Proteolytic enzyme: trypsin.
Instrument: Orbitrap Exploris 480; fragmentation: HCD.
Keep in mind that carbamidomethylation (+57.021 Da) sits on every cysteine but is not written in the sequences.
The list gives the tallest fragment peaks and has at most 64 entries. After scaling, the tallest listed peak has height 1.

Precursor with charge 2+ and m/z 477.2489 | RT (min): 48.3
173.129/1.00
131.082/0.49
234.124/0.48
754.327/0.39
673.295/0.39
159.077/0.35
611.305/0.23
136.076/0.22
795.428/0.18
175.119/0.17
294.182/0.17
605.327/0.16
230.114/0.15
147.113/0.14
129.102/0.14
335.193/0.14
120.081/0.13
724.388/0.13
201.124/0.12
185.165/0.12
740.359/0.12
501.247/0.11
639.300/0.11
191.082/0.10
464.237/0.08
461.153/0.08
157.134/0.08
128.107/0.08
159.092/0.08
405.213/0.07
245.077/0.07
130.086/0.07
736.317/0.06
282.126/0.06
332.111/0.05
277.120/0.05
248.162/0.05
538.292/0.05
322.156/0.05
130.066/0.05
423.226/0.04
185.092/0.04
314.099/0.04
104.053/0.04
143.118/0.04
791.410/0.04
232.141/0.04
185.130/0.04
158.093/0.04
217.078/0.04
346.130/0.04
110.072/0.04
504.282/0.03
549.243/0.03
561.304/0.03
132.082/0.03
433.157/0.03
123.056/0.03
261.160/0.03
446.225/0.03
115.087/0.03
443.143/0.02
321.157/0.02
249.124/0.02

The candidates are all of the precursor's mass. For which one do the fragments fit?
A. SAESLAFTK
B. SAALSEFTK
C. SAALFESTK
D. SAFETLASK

C
For the b and y ions, the match counts are 4 for A, 7 for B, 9 for C and 3 for D.

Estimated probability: 0.90
Identified fragments: y1 (147.113), y2 (248.162), y3 (335.193), y4 (464.237), y5 (611.305), y6 (724.388), y7 (795.428), b2 (159.077), b3 (230.114), y1-H2O (129.102), y1-NH3 (130.086), y4-H2O (446.225), a2 (131.082), Imm-F (120.081)